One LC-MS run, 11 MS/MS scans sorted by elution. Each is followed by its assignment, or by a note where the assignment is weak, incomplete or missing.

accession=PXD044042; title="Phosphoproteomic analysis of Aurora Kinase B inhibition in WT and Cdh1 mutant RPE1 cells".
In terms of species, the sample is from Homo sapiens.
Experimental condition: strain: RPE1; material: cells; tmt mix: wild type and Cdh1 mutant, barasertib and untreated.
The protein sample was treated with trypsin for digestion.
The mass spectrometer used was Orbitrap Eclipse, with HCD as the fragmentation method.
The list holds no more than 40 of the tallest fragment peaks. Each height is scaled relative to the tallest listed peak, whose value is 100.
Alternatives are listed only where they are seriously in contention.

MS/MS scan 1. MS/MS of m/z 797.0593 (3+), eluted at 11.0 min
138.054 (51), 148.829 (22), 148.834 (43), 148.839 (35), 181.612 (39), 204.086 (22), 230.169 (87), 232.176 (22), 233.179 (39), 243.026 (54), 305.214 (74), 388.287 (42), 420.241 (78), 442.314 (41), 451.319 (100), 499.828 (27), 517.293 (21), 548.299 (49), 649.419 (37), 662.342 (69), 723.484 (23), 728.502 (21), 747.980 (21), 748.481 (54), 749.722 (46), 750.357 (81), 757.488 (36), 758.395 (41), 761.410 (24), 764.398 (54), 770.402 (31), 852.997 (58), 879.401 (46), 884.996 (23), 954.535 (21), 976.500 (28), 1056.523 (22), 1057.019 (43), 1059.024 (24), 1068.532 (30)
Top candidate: [TMTpro]-DQSDETS[Phospho]EDDK[TMTpro]K[TMTpro]
Certainty: 0.80
Other possibilities: [TMTpro]-DQSDET[Phospho]SEDDK[TMTpro]K[TMTpro] 0.20
Protein match: Transcriptional regulator ATRX (ATRX, P46100)
Identified fragments, assuming the first: 305.214 [intact tag]; 420.241 [b1]; 442.314 [y2^2+]; 451.319 [y1]; 499.828 [y3^2+]; 548.299 [b2]; 750.357 [b4]; 764.398 [parent-98^3+]; 879.401 [b5]

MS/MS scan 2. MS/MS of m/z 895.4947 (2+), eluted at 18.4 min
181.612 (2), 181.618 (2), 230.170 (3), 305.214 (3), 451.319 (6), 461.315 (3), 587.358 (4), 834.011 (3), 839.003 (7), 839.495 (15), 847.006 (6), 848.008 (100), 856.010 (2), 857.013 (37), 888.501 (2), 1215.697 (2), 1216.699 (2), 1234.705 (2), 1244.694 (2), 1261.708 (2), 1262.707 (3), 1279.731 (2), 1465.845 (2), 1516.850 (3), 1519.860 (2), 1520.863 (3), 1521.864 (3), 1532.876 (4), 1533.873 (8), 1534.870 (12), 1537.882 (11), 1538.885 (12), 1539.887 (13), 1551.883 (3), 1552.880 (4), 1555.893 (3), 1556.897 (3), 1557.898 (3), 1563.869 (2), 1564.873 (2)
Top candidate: [TMTpro]-RGS[Phospho]IGENQIK[TMTpro]
Certainty: 0.90
Other possibilities: none
Precursor error: +0.2 ppm; Share of listed intensity explained: 5%; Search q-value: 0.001; Protein match: Isoform 4 of Caldesmon (CALD1, Q05682-4); Order not fixed by the main ion series: G2-I9
Identified fragments: 305.214 [intact tag]; 451.319 [y1]; 461.315 [b1]; 587.358 [b3-98]

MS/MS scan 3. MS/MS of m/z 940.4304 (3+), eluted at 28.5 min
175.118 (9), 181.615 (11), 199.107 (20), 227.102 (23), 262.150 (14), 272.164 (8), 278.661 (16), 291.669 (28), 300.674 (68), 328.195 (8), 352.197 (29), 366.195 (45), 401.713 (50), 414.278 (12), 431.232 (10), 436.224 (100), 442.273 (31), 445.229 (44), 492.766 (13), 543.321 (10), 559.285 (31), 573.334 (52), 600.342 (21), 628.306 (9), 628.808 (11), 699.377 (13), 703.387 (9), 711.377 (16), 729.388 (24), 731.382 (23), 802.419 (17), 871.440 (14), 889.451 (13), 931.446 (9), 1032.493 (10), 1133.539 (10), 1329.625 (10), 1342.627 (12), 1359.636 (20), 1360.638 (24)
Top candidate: [TMTpro]-HTGMASIDSSAPETTSDSS[Phospho]PTLSR
Certainty: 0.80
Other possibilities: [TMTpro]-HTGMASIDSSAPETTSDS[Phospho]SPTLSR 0.15
Protein match: Zinc finger SWIM domain-containing protein 8 (ZSWIM8, A7E2V4)
Identified fragments, assuming the first: 175.118 [y1]; 199.107 [int(PT)]; 227.102 [int(PE)]; 262.150 [y2]; 272.164 [b2^2+]; 278.661 [y5-17^2+]; 291.669 [b3-18^2+]; 300.674 [b3^2+]; 366.195 [b4^2+]; 401.713 [b5^2+]; 414.278 [a1]; 436.224 [b6-18^2+]; 442.273 [b1]; 445.229 [b6^2+]; 492.766 [b7-18^2+]; 543.321 [b2]; 559.285 [b8^2+]; 573.334 [y5]; 600.342 [b3]; 703.387 [a4]; 729.388 [y7-98]; 731.382 [b4]; 802.419 [b5]; 871.440 [b6-18]; 889.451 [b6]; 931.446 [y9-98]; 1032.493 [y10-98]; 1133.539 [y11-98]; 1359.636 [y13-98]; 1360.638 [y13-98 M+1]

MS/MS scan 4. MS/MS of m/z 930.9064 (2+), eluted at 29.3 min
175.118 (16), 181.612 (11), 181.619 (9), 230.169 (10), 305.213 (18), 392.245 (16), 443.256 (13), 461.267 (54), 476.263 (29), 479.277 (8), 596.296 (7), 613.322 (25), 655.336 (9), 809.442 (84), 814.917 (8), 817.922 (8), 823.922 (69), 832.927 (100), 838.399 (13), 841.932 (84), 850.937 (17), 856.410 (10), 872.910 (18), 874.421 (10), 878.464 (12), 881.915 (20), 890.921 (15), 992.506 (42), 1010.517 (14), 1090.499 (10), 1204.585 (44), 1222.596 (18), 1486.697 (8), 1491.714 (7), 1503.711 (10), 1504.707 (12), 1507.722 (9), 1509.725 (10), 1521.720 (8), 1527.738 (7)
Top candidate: [TMTpro]-SS[Phospho]PDNS[Phospho]PVHGMLR
Certainty: 0.99
Other possibilities: none
Precursor error: +1.0 ppm; Share of listed intensity explained: 41%; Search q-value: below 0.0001; Protein match: Calcium-activated potassium channel subunit alpha-1 (KCNMA1, Q12791); Order not fixed by the main ion series: S2-S6, P7-V8, G10-L12
Identified fragments: 175.118 [y1]; 305.213 [intact tag]; 392.245 [b1]; 461.267 [b2-98]; 476.263 [y4]; 596.296 [y5-17]; 613.322 [y5]; 809.442 [y7]; 878.464 [y8-98]; 881.915 [parent-98^2+]; 992.506 [y9-98]; 1204.585 [y11-98]

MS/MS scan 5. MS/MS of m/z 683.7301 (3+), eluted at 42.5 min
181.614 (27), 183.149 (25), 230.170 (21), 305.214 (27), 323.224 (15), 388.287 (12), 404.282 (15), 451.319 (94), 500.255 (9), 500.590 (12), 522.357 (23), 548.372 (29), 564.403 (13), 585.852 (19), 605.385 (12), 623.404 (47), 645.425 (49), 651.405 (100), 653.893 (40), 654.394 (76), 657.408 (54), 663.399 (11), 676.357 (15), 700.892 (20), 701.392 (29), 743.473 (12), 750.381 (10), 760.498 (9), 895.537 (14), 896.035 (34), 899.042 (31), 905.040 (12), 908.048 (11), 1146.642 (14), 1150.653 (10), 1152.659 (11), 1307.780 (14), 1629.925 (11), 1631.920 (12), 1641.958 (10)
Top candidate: [TMTpro]-VISRPPPSVS[Phospho]PPK[TMTpro]
Certainty: 0.85
Other possibilities: [TMTpro]-VISRPPPS[Phospho]VSPPK[TMTpro] 0.05
Precursor error: +0.2 ppm; Share of listed intensity explained: 27%; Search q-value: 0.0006; Protein match: Lysine-specific demethylase 2B (KDM2B, Q8NHM5); Order not fixed by the main ion series: I2-R4, P5-S10
Identified fragments, assuming the first: 305.214 [intact tag]; 404.282 [b1]; 451.319 [y1]; 548.372 [y2]; 645.425 [y3]; 653.893 [b10-98^2+]; 743.473 [b4-17]; 760.498 [b4]

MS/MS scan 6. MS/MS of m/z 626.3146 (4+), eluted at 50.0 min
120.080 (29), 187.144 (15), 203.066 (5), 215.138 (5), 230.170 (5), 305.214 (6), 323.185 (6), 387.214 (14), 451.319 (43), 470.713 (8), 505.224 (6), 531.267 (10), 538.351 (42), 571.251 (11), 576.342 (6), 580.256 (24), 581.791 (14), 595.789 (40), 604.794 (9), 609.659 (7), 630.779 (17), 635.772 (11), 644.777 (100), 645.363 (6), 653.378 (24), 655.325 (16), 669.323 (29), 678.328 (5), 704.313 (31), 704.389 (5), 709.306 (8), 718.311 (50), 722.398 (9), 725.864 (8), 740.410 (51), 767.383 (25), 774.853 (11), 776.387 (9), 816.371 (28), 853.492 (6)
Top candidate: [TMTpro]-RDS[Phospho]QSSNEFLTISDSK[TMTpro]
Certainty: 0.98
Other possibilities: none
Precursor error: -0.1 ppm; Share of listed intensity explained: 81%; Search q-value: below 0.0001; Protein match: BMP-2-inducible protein kinase (BMP2K, Q9NSY1); Order not fixed by the main ion series: R1-D2, S3-N7
Identified fragments: 120.080 [imm. F]; 187.144 [int(LT-28)]; 203.066 [int(SD)]; 215.138 [int(LT)]; 305.214 [intact tag]; 323.185 [b3-98^2+]; 387.214 [b4-98^2+]; 451.319 [y1]; 470.713 [b5-18^2+]; 531.267 [b7-98^2+]; 538.351 [y2]; 571.251 [b7-18^2+]; 576.342 [b2]; 580.256 [b7^2+]; 595.789 [b8-98^2+]; 635.772 [b8-18^2+]; 644.777 [b8^2+]; 645.363 [b3-98]; 653.378 [y3]; 669.323 [b9-98^2+]; 709.306 [b9-18^2+]; 718.311 [b9^2+]; 722.398 [y4-18]; 725.864 [b10-98^2+]; 740.410 [y4]; 774.853 [b10^2+]; 776.387 [b11-98^2+]; 816.371 [b11-18^2+]; 853.492 [y5]

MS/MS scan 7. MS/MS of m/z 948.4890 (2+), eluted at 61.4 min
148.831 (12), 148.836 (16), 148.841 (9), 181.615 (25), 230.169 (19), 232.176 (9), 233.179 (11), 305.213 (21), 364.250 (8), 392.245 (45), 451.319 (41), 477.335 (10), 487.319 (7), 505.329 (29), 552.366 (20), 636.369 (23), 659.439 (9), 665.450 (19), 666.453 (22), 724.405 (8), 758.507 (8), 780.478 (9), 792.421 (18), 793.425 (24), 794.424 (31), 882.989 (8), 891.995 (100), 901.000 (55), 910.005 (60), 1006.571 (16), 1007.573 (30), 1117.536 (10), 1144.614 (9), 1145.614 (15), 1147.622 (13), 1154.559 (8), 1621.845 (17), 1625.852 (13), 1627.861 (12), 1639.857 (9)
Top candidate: [TMTpro]-SLMSS[Phospho]PEDLTK[TMTpro]
Certainty: 0.75
Other possibilities: [TMTpro]-SLMS[Phospho]SPEDLTK[TMTpro] 0.25
Protein match: Microtubule-associated protein 1B (MAP1B, P46821)
Identified fragments, assuming the first: 305.213 [intact tag]; 364.250 [a1]; 392.245 [b1]; 451.319 [y1]; 477.335 [a2]; 487.319 [b2-18]; 505.329 [b2]; 552.366 [y2]; 636.369 [b3]; 665.450 [y3]; 780.478 [y4]; 792.421 [b5-98]; 1006.571 [y6]

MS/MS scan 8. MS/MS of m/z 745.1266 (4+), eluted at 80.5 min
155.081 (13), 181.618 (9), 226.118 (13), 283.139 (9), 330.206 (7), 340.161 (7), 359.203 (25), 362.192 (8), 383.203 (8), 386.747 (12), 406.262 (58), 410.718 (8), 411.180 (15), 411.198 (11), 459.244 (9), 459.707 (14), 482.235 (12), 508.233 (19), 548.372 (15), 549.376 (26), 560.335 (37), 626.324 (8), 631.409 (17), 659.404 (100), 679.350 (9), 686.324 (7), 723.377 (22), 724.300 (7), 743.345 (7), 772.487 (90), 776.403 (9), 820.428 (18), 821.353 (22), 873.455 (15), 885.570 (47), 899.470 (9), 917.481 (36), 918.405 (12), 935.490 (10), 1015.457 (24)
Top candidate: [TMTpro]-TPGVLLPGAGGAAGFGM[Oxidation]TSPPPPTS[Phospho]PSR
Certainty: 0.80
Other possibilities: [TMTpro]-TPGVLLPGAGGAAGFGM[Oxidation]TSPPPPT[Phospho]SPSR 0.05
Identified fragments, assuming the first: 155.081 [int(PG)]; 226.118 [int(PGA)]; 283.139 [int(PGAG)]; 340.161 [int(PGAGG)]; 359.203 [y3]; 362.192 [y7-98^2+]; 406.262 [b1]; 410.718 [y8-98^2+]; 411.180 [y7^2+]; 411.198 [int(PGAGGA)]; 459.244 [y9-98^2+]; 459.707 [y8^2+]; 508.233 [y9^2+]; 560.335 [b3]; 626.324 [y6-98]; 631.409 [a4]; 659.404 [b4]; 723.377 [y7-98]; 724.300 [y6]; 772.487 [b5]; 820.428 [y8-98]; 821.353 [y7]; 885.570 [b6]; 917.481 [y9-98]; 918.405 [y8]; 1015.457 [y9]

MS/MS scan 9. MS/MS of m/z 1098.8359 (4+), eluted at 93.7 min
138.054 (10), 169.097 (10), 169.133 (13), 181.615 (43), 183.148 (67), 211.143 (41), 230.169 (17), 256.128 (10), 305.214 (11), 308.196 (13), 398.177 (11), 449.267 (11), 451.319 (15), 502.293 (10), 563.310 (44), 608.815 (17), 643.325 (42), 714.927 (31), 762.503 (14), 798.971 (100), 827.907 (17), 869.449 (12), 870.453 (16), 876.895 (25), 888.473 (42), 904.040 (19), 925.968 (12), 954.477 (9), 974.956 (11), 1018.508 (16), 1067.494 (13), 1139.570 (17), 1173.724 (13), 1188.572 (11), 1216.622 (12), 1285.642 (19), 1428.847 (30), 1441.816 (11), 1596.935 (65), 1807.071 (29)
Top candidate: [TMTpro]-GSNPLDGRDS[Phospho]PSAGGPVGQLEPIPIPAPASPGTRPTLK[TMTpro]
Certainty: 0.90
Other possibilities: none
Precursor error: +0.2 ppm; Share of listed intensity explained: 79%; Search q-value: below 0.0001; Protein match: Rho guanine nucleotide exchange factor 17 (ARHGEF17, Q96PE2); Order not fixed by the main ion series: G1-S2, P4-D6, G7-D9, S10-G15, P16-V17, G18-Q19, L20-I23, P24-I25, P26-A27, P28-S30, P31-R34, P35-L37
Identified fragments: 169.097 [int(PA)]; 183.148 [int(PL-28)]; 211.143 [int(PL)]; 256.128 [int(PSA)]; 305.214 [intact tag]; 308.196 [int(PIP)]; 449.267 [b2]; 451.319 [y1]; 563.310 [b3]; 608.815 [b9^2+]; 714.927 [y11^2+]; 762.503 [y4]; 798.971 [y13^2+]; 827.907 [b15-98^2+]; 876.895 [b15^2+]; 888.473 [b6]; 904.040 [y15^2+]; 925.968 [b17-98^2+]; 954.477 [b18-98^2+]; 974.956 [b17^2+]; 1018.508 [b19-98^2+]; 1067.494 [b19^2+]; 1139.570 [b21-98^2+]; 1173.724 [y8]; 1216.622 [b9]; 1285.642 [b10-98]; 1428.847 [y11]; 1596.935 [y13]; 1807.071 [y15]

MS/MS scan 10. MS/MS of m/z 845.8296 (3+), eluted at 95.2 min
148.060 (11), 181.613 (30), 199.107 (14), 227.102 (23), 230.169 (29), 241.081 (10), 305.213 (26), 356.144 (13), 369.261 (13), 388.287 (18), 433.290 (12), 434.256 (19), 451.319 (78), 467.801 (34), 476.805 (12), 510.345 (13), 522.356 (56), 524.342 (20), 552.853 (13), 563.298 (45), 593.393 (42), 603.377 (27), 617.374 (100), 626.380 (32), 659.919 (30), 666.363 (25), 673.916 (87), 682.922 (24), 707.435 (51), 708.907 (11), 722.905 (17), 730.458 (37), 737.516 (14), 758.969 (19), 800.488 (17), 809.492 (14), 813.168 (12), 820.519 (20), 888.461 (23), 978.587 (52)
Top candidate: [TMTpro]-K[TMTpro]QS[Phospho]LGELIGTLNAAK[TMTpro]
Certainty: 0.99
Other possibilities: none
Precursor error: +0.6 ppm; Share of listed intensity explained: 65%; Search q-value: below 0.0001; Protein match: Triosephosphate isomerase (TPI1, P60174); Order not fixed by the main ion series: S3-E6, G9-T10
Identified fragments: 305.213 [intact tag]; 369.261 [b1^2+]; 433.290 [b2^2+]; 451.319 [y1]; 467.801 [b3-98^2+]; 522.356 [y2]; 524.342 [b4-98^2+]; 552.853 [b5-98^2+]; 593.393 [y3]; 617.374 [b6-98^2+]; 666.363 [b6^2+]; 673.916 [b7-98^2+]; 707.435 [y4]; 722.905 [b7^2+]; 730.458 [b8-98^2+]; 737.516 [b1]; 758.969 [b9-98^2+]; 809.492 [b10-98^2+]; 813.168 [parent-98^3+]; 820.519 [y5]; 978.587 [y7]

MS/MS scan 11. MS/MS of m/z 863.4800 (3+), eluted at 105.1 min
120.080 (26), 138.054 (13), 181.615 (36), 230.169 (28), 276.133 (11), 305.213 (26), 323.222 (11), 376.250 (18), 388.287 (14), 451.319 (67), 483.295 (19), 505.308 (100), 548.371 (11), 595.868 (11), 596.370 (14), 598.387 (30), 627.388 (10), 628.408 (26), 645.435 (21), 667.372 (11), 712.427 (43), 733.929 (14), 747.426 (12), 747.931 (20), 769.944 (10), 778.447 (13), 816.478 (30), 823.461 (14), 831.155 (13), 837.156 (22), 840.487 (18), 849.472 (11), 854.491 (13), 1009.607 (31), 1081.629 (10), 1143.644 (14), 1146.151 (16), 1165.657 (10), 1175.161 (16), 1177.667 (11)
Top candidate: [TMTpro]-ALRPPTS[Phospho]PGVFGALQNFK[TMTpro]
Certainty: 0.90
Other possibilities: [TMTpro]-ALRPPT[Phospho]SPGVFGALQNFK[TMTpro] 0.05
Precursor error: +0.3 ppm; Share of listed intensity explained: 55%; Protein match: Lysine-specific demethylase PHF2 (PHF2, O75151); Order not fixed by the main ion series: L2-R3, P4-F11, G12-L14
Identified fragments, assuming the first: 120.080 [imm. F]; 276.133 [int(FGA)]; 305.213 [intact tag]; 323.222 [b3^2+]; 376.250 [b1]; 451.319 [y1]; 505.308 [b7-98^2+]; 598.387 [y2]; 628.408 [b3-17]; 645.435 [b3]; 712.427 [y3]; 733.929 [b12-98^2+]; 823.461 [y4-17]; 840.487 [y4]; 1009.607 [b7-98]; 1081.629 [y7]